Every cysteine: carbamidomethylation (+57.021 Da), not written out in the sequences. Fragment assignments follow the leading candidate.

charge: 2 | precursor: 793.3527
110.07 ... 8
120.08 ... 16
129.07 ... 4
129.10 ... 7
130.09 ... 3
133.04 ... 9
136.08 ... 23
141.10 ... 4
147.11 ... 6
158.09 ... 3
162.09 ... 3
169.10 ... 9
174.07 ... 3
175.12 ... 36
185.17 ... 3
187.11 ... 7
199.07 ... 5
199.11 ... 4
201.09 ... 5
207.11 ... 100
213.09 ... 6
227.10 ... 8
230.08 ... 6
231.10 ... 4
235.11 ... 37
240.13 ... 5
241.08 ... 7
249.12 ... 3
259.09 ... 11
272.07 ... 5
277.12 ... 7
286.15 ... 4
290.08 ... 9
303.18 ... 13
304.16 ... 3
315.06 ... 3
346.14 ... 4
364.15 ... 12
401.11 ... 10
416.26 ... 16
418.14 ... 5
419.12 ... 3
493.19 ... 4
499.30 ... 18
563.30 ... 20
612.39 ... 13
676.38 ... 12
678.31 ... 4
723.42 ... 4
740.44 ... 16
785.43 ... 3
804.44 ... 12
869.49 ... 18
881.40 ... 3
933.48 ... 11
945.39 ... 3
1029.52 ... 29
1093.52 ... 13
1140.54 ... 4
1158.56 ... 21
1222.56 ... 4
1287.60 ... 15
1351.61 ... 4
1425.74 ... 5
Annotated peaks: 120.08 (imm. F), 133.04 (imm. C(cam)), 158.09 (y_1-NH3), 175.12 (y_1), 207.11 (a_2), 231.10 (int. EE-CO), 235.11 (b_2), 241.08 (int. EE-H2O), 249.12 (int. FE-CO), 259.09 (int. EE), 272.07 (int. EC-H2O), 277.12 (int. FE), 286.15 (y_2-NH3), 290.08 (int. EC), 303.18 (y_2), 346.14 (b_3-H2O), 364.15 (b_3), 401.11 (int. EEC-H2O), 416.26 (y_3), 418.14 (int. CEQ), 419.12 (int. EEC), 493.19 (b_4), 499.30 (y_4-CH4SO), 563.30 (y_4), 676.38 (y_5), 740.44 (y_6-CH4SO), 804.44 (y_6), 869.49 (y_7-CH4SO), 933.48 (y_7), 1029.52 (y_8-CH4SO), 1093.52 (y_8), 1158.56 (y_9-CH4SO), 1222.56 (y_9), 1287.60 (y_10-CH4SO), 1351.61 (y_10)
Peptide call: SFEECEQIM(ox)LQR
Assignment confidence: secure
PTMs: oxidation on M9
Elemental formula: C65H104N18O24S2
Share of listed intensity explained: 76%
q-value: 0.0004
Species: Spodoptera frugiperda
Neutral mass: 1584.691 Da
Order not fixed by the main ion series: S1-F2

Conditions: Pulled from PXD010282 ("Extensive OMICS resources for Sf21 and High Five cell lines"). The study covers Spodoptera frugiperda and Trichoplusia ni. Conditions of this sample: strain: Sf21; material: cells; extract: tryptic peptides, high pH reversed-phase prefractionated; method: MaxQuant Andromeda peak list, HCD FTMS. Digestion: trypsin. Peaks come from MaxQuant's processed lists, in which most multiply charged fragments are given as 1+.